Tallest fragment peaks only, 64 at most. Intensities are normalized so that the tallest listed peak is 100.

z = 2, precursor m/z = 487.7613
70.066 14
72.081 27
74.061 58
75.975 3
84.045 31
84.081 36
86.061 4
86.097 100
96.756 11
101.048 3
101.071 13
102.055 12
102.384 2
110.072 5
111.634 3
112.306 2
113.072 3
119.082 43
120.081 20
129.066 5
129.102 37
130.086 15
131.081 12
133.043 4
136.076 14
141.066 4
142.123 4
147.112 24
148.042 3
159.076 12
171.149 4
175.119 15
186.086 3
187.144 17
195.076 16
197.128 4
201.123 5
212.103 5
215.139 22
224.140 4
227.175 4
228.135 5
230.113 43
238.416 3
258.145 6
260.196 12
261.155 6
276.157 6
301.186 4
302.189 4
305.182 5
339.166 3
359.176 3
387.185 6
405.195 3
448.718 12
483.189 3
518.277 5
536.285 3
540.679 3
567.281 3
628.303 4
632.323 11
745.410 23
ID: TQINIEEK, 99%
Mods: none; Calculated mass: 973.5080 Da; Mass error: +0.0 ppm; Share of listed intensity explained: 55%; Measured neutral mass: 973.508 Da; Order not shown by the fragments: T1-Q2
Fragment ions: y(1) = 147.112 | y(2) = 276.157 | y(3) = 405.195 | y(4) = 518.277 | y(5) = 632.323 | y(6) = 745.410 | b(2) = 230.113 | y(1)-H2O = 129.102 | y(1)-NH3 = 130.086 | y(2)-H2O = 258.145 | y(3)-H2O = 387.185 | b(2)-H2O = 212.103 | a(1) = 74.061 | Imm-E-H2O = 84.045 | Imm-K-NH3 = 84.081 | Imm-L/I = 86.097 | Imm-Q = 101.071 | Imm-E = 102.055

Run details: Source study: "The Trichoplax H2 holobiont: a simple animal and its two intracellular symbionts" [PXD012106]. Sample source (organism): Trichoplax sp. H2. Experimental condition: material: whole animals. Enzymatic digestion was performed using trypsin. The instrument was Q Exactive, and the fragmentation method was HCD.